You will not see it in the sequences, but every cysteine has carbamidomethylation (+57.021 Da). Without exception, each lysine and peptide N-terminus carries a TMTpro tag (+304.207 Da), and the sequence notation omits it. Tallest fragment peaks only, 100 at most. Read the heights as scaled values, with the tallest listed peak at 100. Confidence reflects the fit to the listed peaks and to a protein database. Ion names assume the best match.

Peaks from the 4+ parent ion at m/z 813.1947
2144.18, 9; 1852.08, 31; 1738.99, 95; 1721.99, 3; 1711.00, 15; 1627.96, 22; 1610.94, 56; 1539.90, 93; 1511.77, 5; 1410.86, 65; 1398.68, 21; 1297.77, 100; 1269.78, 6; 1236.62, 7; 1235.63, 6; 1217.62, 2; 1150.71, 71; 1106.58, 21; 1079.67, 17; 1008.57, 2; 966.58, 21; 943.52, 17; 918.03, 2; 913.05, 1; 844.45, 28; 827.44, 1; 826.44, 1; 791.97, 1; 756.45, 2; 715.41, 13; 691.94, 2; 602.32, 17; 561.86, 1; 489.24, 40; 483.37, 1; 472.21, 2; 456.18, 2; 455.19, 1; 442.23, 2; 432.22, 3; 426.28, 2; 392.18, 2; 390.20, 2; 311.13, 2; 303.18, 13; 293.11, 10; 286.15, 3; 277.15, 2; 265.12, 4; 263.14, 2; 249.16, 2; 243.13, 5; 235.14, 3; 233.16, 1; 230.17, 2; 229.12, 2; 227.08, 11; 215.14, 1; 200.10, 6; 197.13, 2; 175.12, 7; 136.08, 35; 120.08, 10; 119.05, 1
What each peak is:
| m/z | ion |
|---|---|
| 175.12 | y1 +R |
| 303.18 | y2 +Q |
| 432.22 | y3 +E |
| 489.24 | y4 +G |
| 602.32 | y5 +L |
| 715.41 | y6 +I |
| 844.45 | y7 +E |
| 943.52 | y8 +V |
| 1106.58 | y9 +Y |
| 1235.63 | y10 +E |
| 1398.68 | y11 +Y |
| 1511.77 | y12 +I |
| 426.28 | b2++ +NK |
| 966.58 | b3 +D |
| 1079.67 | b4 +I |
| 1150.71 | b5 +A |
| 1297.77 | b6 +F |
| 1410.86 | b7 +L |
| 1539.90 | b8 +E |
| 1610.94 | b9 +A |
| 1738.99 | b10 +Q |
| 1852.08 | b11 +I |
| 2144.18 | b13 +YE |
| 286.15 | y2-NH3 |
| 472.21 | y4-NH3 |
| 826.44 | y7-H2O |
| 1217.62 | y10-H2O |
| 918.03 | b11-NH3++ |
| 1269.78 | a6 |
| 1711.00 | a10 |
| 200.10 | internal-AQ |
| 215.14 | internal-LE-CO |
| 229.12 | internal-DI |
| 235.14 | internal-YV-CO |
| 243.13 | internal-LE |
| 249.16 | internal-IY-CO |
| 263.14 | internal-YV |
| 265.12 | internal-YE-CO |
| 277.15 | internal-IY |
| 293.11 | internal-YE |
| 390.20 | internal-FLE |
| 392.18 | internal-EYV |
| 442.23 | internal-LEAQ |
| 456.18 | internal-YEY |
| 120.08 | Imm-F |
| 136.08 | Imm-Y |
| 1236.62 | y10 M+1 |
Candidate peptides:
1. NKDIAFLEAQIYEYVEILGEQR 0.99
Formula: C136[13C]14H235N31[15N]4O44; Calculated monoisotopic mass: 3248.7578 Da; Precursor error: -2.5 ppm; Matched intensity: 94%; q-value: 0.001; Observed mass: 3248.750 Da; Order not shown by the fragments: N1-K2

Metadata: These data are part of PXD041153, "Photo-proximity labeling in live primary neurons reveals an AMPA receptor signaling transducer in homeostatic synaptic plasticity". The sample is from Rattus norvegicus. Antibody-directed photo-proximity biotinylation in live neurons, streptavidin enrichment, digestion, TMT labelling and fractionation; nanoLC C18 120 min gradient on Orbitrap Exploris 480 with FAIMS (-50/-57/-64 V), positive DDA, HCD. Experimental condition: material: primary neurons. Enzyme: trypsin. Instrument | Orbitrap Exploris 480. Note that fragments of known charge are reported as if singly charged.